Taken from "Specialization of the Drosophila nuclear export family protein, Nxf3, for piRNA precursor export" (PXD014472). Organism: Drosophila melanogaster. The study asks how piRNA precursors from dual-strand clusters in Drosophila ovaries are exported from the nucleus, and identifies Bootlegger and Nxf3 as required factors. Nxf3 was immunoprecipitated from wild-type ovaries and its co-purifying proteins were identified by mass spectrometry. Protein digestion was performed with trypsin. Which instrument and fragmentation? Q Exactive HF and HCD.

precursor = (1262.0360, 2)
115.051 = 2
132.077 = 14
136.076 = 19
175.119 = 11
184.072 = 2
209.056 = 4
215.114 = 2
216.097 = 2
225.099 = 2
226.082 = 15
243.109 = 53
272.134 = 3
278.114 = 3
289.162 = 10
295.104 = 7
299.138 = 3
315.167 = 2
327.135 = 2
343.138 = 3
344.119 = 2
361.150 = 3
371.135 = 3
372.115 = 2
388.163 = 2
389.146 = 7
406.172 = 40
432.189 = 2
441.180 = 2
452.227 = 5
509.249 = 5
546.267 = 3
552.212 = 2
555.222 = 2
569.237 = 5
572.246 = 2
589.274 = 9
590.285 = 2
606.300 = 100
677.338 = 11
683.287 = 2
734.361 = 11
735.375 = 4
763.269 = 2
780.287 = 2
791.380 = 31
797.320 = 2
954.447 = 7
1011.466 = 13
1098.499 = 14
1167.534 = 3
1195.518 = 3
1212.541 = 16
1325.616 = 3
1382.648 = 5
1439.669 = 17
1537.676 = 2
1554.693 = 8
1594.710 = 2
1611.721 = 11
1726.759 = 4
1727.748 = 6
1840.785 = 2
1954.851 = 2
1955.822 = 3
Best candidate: NQYYNNN[Deamidated]GN[Deamidated]GGINSGYGGAPGYNR - 99%
Mods: deamidation on N7 and deamidation on N9
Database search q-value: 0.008
Stretches of unproven order: N1-Q2
Explained peaks:
175.119  y1
289.162  y2
452.227  y3
509.249  y4
606.300  y5
677.338  y6
734.361  y7
791.380  y8
954.447  y9
1011.466  y10
1098.499  y11
1212.541  y12
1325.616  y13
1382.648  y14
1439.669  y15
1554.693  y16
1611.721  y17
1726.759  y18
1840.785  y19
1954.851  y20
243.109  b2
406.172  b3
569.237  b4
683.287  b5
797.320  b6
272.134  y2-NH3
589.274  y5-NH3
1195.518  y12-NH3
1537.676  y16-NH3
225.099  b2-H2O
226.082  b2-NH3
388.163  b3-H2O
389.146  b3-NH3
552.212  b4-NH3
780.287  b6-NH3
215.114  a2
115.051  internal GG
278.114  internal YN
299.138  internal YY-CO
315.167  internal INS
327.135  internal YY
344.119  internal NNN[Deamidated]
432.189  internal PGYN
441.180  internal YYN
555.222  internal YYNN
136.076  imm(Y)
1727.748  y18 isotope